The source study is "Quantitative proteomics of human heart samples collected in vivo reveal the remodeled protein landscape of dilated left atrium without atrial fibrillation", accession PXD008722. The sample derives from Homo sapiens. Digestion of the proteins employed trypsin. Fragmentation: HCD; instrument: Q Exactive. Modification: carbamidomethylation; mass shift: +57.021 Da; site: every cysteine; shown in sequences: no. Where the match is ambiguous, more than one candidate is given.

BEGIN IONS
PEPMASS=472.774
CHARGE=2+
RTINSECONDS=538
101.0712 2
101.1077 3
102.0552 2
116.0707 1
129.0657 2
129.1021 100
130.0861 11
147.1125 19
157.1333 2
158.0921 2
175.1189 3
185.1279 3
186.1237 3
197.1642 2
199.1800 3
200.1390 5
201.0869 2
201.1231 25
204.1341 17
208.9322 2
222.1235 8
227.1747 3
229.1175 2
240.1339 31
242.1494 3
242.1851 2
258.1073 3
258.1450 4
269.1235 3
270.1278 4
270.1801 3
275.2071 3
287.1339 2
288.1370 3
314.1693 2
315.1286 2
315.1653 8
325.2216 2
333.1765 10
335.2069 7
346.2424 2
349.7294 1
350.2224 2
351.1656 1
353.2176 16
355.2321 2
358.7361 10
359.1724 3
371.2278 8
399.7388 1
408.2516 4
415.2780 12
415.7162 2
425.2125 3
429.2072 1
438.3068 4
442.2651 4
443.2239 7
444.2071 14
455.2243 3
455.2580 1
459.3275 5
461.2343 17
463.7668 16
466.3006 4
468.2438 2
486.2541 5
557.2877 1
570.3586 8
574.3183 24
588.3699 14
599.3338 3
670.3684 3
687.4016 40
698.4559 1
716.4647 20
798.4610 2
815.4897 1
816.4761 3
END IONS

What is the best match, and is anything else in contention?
EKLIQEGK [very strong, 99%]

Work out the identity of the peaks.
imm Q at 101.0712; imm K at 101.1077; a1 at 102.0552; y1-H2O at 129.1021; y1-NH3 at 130.0861; y1 at 147.1125; y2-H2O at 186.1237; int(LI-CO) at 199.1800; y2 at 204.1341; int(LI) at 227.1747; b2-H2O at 240.1339; int(IQ) at 242.1494; int(KL) at 242.1851; int(QE) at 258.1073; b2 at 258.1450; int(QEG) at 315.1286; y3-H2O at 315.1653; y3 at 333.1765; b3-H2O at 353.2176; int(LIQ) at 355.2321; b3 at 371.2278; y7-NH3^2 at 399.7388; y7^2 at 408.2516; y4-H2O at 443.2239; y4-NH3 at 444.2071; y4 at 461.2343; prec-H2O^2 at 463.7668; b4-H2O at 466.3006; y5-NH3 at 557.2877; y5 at 574.3183; y6 at 687.4016; y7 at 815.4897